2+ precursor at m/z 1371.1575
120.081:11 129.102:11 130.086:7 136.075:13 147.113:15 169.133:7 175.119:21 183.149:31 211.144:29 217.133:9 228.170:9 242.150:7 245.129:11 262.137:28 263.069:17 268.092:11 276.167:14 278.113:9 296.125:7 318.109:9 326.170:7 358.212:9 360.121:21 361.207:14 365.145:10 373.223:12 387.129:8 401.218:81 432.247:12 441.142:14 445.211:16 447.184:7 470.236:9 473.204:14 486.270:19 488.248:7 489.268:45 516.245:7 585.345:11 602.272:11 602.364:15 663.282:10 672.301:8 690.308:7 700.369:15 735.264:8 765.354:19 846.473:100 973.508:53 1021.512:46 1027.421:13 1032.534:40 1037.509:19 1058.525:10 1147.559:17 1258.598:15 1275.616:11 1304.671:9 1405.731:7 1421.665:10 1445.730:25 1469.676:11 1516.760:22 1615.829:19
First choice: M(+15.99)DPLW(+3.99)SNYVVAGIQDGEPFLGAVDK, probability 90%
Mods: oxidation on M1 and oxidation to kynurenine on W5
Chemical formula: C123H185N29O40S
Precursor mass error: -1.8 ppm
Explained intensity: 68%
Bond coverage: 17 of 24
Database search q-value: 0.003
Source protein: Proteasome subunit beta (LOC118279861, A0A2H1W6J7)
Position in protein: 149-173
Taxon: Spodoptera frugiperda
Fragment annotation: 120.08 (immonium F), 129.10 (y1-H2O), 130.09 (y1-NH3), 136.08 (immonium Y), 147.11 (y1), 183.15 (int PL-CO), 211.14 (int PL), 217.13 (int PF-CO), 242.15 (int IQ), 245.13 (int PF), 262.14 (y2), 263.07 (b2), 278.11 (int W(+3.99)S), 296.13 (b3-CH4SO), 326.17 (int DPL), 358.21 (int PFL), 360.12 (b3), 361.21 (y3), 365.15 (int SNY), 401.22 (int PLW(+3.99)), 432.25 (y4), 445.21 (a4), 473.20 (b4), 486.27 (int PFLGA), 488.25 (int PLW(+3.99)S), 489.27 (y5), 516.25 (int DPLW(+3.99)), 663.28 (b5), 765.35 (int PLW(+3.99)SNY), 846.47 (y8), 1027.42 (b8), 1032.53 (y10), 1147.56 (y11), 1258.60 (y12-NH3), 1275.62 (y12), 1445.73 (y14), 1516.76 (y15), 1615.83 (y16)

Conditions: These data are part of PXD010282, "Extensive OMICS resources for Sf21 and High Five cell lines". Species listed for the study: Spodoptera frugiperda and Trichoplusia ni. Conditions of this sample: strain: Sf21; material: cells; extract: tryptic peptides, high pH reversed-phase prefractionated; method: MaxQuant Andromeda peak list, HCD FTMS. Enzyme used for proteolysis: trypsin. Fragment peaks have been charge-reduced to 1+ wherever their charge could be determined.